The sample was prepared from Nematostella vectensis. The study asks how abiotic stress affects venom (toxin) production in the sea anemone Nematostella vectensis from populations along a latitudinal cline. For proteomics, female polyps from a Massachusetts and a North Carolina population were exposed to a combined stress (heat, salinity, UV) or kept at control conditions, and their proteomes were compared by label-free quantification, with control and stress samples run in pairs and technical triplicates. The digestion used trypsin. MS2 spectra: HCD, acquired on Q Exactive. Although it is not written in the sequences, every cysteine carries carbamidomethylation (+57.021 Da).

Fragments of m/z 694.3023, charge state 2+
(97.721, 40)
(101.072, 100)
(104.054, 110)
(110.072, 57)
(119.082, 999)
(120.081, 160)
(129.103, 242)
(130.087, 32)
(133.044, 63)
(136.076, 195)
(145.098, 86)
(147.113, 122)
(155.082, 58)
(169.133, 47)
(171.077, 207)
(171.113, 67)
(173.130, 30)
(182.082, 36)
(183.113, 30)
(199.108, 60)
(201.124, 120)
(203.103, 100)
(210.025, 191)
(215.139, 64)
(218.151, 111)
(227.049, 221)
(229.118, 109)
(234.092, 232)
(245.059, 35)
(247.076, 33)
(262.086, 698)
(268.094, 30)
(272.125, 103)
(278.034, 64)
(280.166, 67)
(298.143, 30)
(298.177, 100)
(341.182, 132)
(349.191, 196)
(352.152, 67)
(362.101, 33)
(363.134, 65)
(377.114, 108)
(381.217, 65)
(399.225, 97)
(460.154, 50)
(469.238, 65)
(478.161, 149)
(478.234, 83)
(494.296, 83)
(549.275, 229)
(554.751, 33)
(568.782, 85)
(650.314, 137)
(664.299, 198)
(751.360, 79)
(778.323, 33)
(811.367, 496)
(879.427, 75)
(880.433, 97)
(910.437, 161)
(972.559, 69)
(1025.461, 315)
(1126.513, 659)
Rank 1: TCTDVFDAEMAK
Estimated probability: 0.99
Precursor error: +7.6 ppm; Share of listed intensity explained: 52%; Bonds covered: 10 of 11; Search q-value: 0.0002; Protein match: Methyltransferase domain-containing protein (NEMVEDRAFT_v1g240279, A7RRY0); Residues: 47-58; Species: Nematostella vectensis
Fragment assignments: 104.05 [immonium M] | 120.08 [immonium F] | 129.10 [y1-H2O] | 130.09 [y1-NH3] | 133.04 [immonium C(cam)] | 147.11 [y1] | 201.12 [y2-NH3] | 218.15 [y2] | 234.09 [a2] | 262.09 [b2] | 349.19 [y3] | 363.13 [b3] | 377.11 [internal CTD] | 460.15 [b4-H2O] | 478.16 [b4] | 478.23 [y4] | 549.28 [y5] | 554.75 [y10-H2O++] | 664.30 [y6] | 811.37 [y7] | 910.44 [y8] | 1025.46 [y9] | 1126.51 [y10]